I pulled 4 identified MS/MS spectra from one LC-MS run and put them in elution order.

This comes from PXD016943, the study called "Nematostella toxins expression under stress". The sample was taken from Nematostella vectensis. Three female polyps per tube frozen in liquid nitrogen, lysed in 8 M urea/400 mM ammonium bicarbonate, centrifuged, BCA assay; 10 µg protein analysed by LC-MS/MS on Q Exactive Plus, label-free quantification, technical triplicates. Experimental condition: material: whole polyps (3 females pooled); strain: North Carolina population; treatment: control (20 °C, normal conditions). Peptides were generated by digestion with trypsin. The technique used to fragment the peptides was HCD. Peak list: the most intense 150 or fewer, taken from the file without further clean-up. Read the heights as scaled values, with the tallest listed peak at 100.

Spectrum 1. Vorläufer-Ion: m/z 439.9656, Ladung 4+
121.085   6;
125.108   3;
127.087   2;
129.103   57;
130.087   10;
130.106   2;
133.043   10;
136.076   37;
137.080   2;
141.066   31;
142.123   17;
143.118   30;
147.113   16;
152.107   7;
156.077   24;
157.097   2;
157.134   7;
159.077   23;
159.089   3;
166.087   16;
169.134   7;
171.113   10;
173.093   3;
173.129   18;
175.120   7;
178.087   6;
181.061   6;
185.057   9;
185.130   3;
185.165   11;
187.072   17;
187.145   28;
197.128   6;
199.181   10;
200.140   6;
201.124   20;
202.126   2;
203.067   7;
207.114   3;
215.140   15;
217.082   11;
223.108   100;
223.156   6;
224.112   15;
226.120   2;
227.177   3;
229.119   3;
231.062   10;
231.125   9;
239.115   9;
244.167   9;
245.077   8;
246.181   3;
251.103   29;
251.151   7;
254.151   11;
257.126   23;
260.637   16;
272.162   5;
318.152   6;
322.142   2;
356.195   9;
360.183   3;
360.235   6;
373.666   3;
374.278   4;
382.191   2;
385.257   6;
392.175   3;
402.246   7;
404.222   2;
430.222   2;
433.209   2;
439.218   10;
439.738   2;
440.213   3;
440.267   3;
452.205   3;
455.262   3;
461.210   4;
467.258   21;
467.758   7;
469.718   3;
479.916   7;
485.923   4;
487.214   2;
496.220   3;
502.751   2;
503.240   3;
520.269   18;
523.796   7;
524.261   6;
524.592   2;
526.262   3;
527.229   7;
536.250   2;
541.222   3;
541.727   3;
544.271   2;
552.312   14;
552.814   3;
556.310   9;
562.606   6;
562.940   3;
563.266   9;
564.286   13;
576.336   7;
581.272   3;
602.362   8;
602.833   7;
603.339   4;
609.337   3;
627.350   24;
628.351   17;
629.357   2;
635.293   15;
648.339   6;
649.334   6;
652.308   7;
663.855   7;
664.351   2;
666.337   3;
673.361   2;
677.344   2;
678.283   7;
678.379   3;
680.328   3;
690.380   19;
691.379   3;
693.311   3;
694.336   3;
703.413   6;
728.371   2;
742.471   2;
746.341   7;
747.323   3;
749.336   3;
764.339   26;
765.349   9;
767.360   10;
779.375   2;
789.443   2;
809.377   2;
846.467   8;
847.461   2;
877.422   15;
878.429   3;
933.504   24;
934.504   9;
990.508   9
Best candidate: ADDEAKHLLEDC[Carbamidomethyl]GRK
Assignment confidence: near certain
Theoretical neutral mass: 1755.8210 Da | Precursor error: +7.0 ppm | Taxon: Nematostella vectensis
Interpreted peaks:
  129.103 y(1)-H2O
  130.087 y(1)-NH3
  130.106 y(1)-H2O+i
  133.043 immonium C(cam)
  147.113 y(1)
  159.077 a(2)
  187.072 b(2)
  260.637 y(4)²⁺
  318.152 y(5)²⁺
  360.235 y(3)
  373.666 y(6)-H2O²⁺
  485.923 y(12)³⁺
  503.240 y(4)-NH3
  520.269 y(4)
  524.261 y(13)³⁺
  524.592 y(13)³⁺+i
  562.606 y(14)³⁺
  562.940 y(14)³⁺+i
  564.286 y(9)²⁺
  635.293 y(5)
  663.855 y(11)²⁺
  664.351 y(11)²⁺+i
  728.371 y(12)²⁺
  764.339 y(6)
  765.349 y(6)+i
  877.422 y(7)
  878.429 y(7)+i
  990.508 y(8)

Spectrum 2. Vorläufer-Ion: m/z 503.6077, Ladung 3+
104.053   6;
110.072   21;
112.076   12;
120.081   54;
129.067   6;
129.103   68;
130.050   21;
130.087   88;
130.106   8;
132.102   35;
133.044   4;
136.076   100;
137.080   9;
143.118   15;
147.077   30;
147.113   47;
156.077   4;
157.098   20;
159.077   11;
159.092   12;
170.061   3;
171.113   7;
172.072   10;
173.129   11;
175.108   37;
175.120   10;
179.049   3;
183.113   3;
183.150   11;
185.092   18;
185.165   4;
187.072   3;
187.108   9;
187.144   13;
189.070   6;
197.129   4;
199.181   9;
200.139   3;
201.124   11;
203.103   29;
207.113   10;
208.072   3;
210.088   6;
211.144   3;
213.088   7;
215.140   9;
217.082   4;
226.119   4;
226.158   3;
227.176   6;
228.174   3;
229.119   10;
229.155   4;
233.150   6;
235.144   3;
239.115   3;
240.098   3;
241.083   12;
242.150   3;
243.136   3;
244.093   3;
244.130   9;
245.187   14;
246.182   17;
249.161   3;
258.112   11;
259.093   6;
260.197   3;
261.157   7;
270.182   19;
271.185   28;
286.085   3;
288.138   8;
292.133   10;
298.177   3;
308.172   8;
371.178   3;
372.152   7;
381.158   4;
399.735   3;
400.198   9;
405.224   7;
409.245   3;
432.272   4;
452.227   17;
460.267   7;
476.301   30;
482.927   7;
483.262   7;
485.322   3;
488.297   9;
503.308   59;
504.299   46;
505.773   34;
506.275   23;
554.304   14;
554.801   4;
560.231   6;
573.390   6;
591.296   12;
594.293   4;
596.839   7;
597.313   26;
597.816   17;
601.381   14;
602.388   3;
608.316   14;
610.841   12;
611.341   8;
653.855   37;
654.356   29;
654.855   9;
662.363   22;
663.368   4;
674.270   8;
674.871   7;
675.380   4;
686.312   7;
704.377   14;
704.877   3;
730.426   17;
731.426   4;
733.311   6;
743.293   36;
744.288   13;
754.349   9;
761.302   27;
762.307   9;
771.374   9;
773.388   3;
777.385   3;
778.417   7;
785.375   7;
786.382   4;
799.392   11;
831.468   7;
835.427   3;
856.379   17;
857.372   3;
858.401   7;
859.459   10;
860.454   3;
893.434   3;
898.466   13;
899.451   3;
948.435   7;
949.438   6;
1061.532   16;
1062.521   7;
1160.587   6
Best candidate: TTLGIDREDVYVK
Assignment confidence: very likely
Theoretical neutral mass: 1507.7882 Da | Precursor error: +8.6 ppm | Taxon: Nematostella vectensis
Interpreted peaks:
  129.103 y(1)-H2O
  130.087 y(1)-NH3
  130.106 y(1)-H2O+i
  136.076 immonium Y
  137.080 immonium Y+i
  147.113 y(1)
  175.108 a(2)
  185.092 b(2)-H2O
  203.103 b(2)
  229.155 y(2)-NH3
  246.182 y(2)
  298.177 b(3)-H2O
  409.245 y(3)
  597.313 y(10)²⁺
  597.816 y(10)²⁺+i
  653.855 y(11)²⁺
  654.356 y(11)²⁺+i
  654.855 y(11)²⁺+2i
  704.377 y(12)²⁺
  704.877 y(12)²⁺+i

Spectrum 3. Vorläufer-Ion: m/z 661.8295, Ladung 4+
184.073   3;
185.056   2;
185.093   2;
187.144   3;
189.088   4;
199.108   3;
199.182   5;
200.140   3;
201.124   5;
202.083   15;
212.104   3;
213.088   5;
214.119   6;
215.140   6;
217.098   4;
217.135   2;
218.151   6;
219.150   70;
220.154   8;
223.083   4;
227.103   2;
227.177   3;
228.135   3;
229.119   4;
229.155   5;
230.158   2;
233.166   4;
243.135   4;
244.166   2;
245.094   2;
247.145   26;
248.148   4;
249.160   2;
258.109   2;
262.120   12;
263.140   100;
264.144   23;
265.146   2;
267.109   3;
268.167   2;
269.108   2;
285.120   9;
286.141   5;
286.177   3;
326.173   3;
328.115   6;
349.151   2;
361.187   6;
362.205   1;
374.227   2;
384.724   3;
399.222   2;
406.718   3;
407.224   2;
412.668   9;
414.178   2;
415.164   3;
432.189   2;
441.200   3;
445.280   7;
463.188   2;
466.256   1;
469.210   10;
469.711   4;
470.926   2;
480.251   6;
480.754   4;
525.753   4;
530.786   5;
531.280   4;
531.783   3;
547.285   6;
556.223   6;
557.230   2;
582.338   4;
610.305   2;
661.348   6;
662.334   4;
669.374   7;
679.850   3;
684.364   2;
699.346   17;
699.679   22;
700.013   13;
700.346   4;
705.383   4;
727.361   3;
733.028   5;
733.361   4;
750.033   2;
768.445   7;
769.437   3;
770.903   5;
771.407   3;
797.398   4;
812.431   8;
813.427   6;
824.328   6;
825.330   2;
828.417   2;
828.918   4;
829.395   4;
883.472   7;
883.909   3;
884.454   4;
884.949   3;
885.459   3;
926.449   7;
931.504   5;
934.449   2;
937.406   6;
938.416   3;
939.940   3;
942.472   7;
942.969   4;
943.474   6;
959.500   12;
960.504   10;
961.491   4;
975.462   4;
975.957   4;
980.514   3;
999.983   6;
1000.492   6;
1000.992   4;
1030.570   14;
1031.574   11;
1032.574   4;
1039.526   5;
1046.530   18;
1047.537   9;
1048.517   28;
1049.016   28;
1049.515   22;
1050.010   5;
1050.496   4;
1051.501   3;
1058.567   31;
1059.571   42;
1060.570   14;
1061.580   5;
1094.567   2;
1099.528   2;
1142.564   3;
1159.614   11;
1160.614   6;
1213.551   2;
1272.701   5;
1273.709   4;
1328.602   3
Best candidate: VFNSTPDDLDMHLIYDVSHNIAK
Assignment confidence: near certain
Theoretical neutral mass: 2643.2639 Da | Precursor error: +9.4 ppm
Interpreted peaks:
  200.140 y(2)-H2O
  201.124 y(2)-NH3
  218.151 y(2)
  219.150 a(2)
  220.154 a(2)+i
  247.145 b(2)
  248.148 b(2)+i
  286.141 STP internal
  328.115 PDD internal
  349.151 FNS internal
  361.187 b(3)
  384.724 y(7)²⁺
  441.200 PDDL internal
  445.280 y(4)
  582.338 y(5)
  669.374 y(6)
  699.346 y(18)³⁺
  699.679 y(18)³⁺+i
  700.013 y(18)³⁺+2i
  700.346 y(18)³⁺+3i
  705.383 y(12)²⁺
  733.028 y(19)³⁺
  733.361 y(19)³⁺+i
  768.445 y(7)
  770.903 y(13)²⁺
  771.407 y(13)²⁺+i
  828.417 y(14)²⁺
  883.472 y(8)
  942.472 y(16)²⁺
  942.969 y(16)²⁺+i
  943.474 y(16)²⁺+2i
  999.983 y(17)²⁺
  1000.492 y(17)²⁺+i
  1000.992 y(17)²⁺+2i
  1046.530 y(9)
  1047.537 y(9)+i
  1048.517 y(18)²⁺
  1049.016 y(18)²⁺+i
  1049.515 y(18)²⁺+2i
  1050.010 y(18)²⁺+3i
  1142.564 y(20)²⁺
  1159.614 y(10)
  1160.614 y(10)+i
  1272.701 y(11)
  1273.709 y(11)+i

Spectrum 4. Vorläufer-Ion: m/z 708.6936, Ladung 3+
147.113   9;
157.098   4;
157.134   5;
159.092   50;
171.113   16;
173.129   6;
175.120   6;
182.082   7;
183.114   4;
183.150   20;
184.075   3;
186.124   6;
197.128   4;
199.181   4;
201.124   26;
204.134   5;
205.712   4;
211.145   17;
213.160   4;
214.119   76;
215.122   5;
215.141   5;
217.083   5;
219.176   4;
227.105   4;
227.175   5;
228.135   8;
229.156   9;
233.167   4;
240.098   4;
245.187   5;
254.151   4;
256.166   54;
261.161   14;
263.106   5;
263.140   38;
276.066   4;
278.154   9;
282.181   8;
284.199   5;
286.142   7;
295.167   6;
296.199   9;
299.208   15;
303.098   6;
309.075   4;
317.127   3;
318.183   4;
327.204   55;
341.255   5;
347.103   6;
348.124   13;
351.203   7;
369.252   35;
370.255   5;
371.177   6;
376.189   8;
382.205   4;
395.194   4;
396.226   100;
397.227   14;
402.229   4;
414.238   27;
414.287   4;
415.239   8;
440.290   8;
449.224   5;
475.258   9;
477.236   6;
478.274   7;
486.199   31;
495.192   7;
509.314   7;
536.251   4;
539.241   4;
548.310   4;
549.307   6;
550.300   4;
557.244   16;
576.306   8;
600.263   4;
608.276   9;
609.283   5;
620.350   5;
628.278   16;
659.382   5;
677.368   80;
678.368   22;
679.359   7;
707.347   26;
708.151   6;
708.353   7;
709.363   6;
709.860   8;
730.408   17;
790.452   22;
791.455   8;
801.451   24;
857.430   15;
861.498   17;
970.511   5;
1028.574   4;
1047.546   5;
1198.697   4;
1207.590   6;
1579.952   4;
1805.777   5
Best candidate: MTDFLVPLC[Carbamidomethyl]DAAIGAASLMK
Assignment confidence: near certain
Theoretical neutral mass: 2123.0465 Da | Precursor error: +5.9 ppm | Taxon: Nematostella vectensis
Interpreted peaks:
  147.113 y(1)
  278.154 y(2)
  348.124 b(3)
  478.274 y(4)
  495.192 b(4)
  549.307 y(5)
  608.276 b(5)
  609.283 b(5)+i
  620.350 y(6)
  677.368 y(7)
  678.368 y(7)+i
  790.452 y(8)
  791.455 y(8)+i
  861.498 y(9)
  1047.546 y(11)
  1207.590 y(12)